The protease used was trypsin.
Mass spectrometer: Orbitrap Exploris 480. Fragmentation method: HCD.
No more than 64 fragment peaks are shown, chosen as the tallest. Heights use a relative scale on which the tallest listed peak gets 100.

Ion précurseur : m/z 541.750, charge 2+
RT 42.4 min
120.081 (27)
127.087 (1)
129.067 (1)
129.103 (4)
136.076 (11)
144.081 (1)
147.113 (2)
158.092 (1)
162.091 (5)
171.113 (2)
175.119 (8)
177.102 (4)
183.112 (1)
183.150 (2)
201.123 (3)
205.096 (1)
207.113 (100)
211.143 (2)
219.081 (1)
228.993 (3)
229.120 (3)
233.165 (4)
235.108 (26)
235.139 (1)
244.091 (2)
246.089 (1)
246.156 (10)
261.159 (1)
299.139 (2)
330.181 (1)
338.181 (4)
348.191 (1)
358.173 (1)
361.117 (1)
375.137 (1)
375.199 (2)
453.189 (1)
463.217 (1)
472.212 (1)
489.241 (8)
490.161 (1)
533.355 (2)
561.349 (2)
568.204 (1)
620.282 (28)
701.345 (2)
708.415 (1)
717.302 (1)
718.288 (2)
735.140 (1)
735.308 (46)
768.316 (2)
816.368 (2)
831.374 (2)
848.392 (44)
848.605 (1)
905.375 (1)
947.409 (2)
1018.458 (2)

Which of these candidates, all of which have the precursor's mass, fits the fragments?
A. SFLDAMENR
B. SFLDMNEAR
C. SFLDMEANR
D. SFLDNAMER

Choice B (SFLDMNEAR). Ion types: b and y; matched: 7 for A, 10 for B, 8 for C and 7 for D.

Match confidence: near certain
What each peak is: y1 = 175.119; y2 = 246.156; y3 = 375.199; y4 = 489.241; y5 = 620.282; y6 = 735.308; y7 = 848.392; b2 = 235.108; b3 = 348.191; b4 = 463.217; y1-NH3 = 158.092; y3-NH3 = 358.173; y4-NH3 = 472.212; y6-H2O = 717.302; y6-NH3 = 718.288; y7-NH3 = 831.374; b3-H2O = 330.181; a2 = 207.113; internal-LD-CO = 201.123; internal-LD = 229.120; internal-FL-CO = 233.165; internal-NE = 244.091; internal-MN = 246.089; internal-FL = 261.159; internal-DMN = 361.117; internal-DMNE = 490.161; F immonium = 120.081